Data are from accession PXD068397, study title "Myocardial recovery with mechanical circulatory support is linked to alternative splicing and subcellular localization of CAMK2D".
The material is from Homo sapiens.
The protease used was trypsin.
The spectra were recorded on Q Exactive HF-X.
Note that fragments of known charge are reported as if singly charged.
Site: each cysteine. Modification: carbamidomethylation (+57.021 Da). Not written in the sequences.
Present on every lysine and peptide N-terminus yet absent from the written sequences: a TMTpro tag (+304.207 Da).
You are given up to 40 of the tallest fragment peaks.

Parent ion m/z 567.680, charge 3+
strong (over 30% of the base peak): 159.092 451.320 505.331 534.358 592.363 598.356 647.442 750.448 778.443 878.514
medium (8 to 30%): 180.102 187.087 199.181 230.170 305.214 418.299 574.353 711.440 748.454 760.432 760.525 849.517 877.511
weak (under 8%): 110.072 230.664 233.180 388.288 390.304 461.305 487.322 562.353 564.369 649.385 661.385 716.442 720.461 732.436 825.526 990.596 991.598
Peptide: LSSWVLLM(+15.99)K - very strong, 99%
PTMs: oxidation on M8; Chemical formula: C67[13C]14H135N13[15N]4O19S; Intensity explained: 83%; Bonds covered: 8 of 8; Organism: Homo sapiens; Measured neutral mass: 1700.018 Da; Stretches of unproven order: none
Fragment annotation:
  451.32 y(1)
  598.36 y(2)
  711.44 y(3)
  418.30 b(1)
  505.33 b(2)
  592.36 b(3)
  778.44 b(4)
  877.51 b(5)
  990.60 b(6)
  534.36 y(2)-CH4SO
  647.44 y(3)-CH4SO
  760.53 y(4)-CH4SO
  487.32 b(2)-H2O
  574.35 b(3)-H2O
  760.43 b(4)-H2O
  390.30 a(1)
  564.37 a(3)
  750.45 a(4)
  849.52 a(5)
  159.09 W immonium
  305.21 cleaved tag